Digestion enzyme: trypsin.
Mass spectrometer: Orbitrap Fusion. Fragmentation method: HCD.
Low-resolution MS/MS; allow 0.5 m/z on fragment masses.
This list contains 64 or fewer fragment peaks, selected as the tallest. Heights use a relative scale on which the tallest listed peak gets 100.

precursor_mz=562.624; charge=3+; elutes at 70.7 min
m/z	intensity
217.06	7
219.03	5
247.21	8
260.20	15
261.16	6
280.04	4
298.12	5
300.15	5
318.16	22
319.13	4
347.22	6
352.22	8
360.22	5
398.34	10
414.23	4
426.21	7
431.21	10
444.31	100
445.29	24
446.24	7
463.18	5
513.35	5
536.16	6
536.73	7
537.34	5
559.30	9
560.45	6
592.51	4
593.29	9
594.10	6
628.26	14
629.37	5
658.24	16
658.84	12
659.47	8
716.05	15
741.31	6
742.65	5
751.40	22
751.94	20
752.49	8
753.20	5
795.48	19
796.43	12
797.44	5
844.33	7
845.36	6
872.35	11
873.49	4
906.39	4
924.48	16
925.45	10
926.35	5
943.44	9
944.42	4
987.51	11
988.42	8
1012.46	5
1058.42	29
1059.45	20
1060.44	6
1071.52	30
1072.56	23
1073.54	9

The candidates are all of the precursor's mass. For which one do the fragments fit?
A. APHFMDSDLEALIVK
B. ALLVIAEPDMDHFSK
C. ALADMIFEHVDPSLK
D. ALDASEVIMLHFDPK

(C)
How many b and y ions does each candidate match? 1 for A, 2 for B, 15 for C and 4 for D.

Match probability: 99%
Annotation:
m/z 260.20: y2
m/z 347.22: y3
m/z 398.34: y7(2+)
m/z 426.21: y4-18
m/z 444.31: y4
m/z 445.29: y4+i
m/z 559.30: y5
m/z 593.29: y10(2+)
m/z 658.24: y6 or y11(2+)
m/z 716.05: y12(2+)
m/z 751.40: y13(2+)
m/z 795.48: y7
m/z 796.43: y7+i
m/z 924.48: y8
m/z 925.45: y8+i
m/z 1071.52: y9
m/z 1072.56: y9+i